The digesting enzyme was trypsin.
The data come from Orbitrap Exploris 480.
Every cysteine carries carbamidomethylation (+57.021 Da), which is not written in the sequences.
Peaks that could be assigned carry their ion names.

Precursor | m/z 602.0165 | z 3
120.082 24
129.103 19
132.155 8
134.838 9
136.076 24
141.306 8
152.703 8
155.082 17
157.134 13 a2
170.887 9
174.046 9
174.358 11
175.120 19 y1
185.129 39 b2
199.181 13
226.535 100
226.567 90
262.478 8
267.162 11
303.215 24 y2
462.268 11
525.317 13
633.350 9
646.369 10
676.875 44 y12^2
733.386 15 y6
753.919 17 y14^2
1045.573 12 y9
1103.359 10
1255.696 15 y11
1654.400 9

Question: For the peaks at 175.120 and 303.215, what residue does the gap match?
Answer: The interval measures 128.095 and matches lysine (K), residue mass 128.095.

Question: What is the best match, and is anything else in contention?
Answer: LALPGPPIAQLSVEDKR - secure, 99%

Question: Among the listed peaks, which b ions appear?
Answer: b2.

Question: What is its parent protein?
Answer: Glutamine synthetase (FOMPIDRAFT_1056087, S8DIF7, Fomitopsis schrenkii), residues 405 to 421.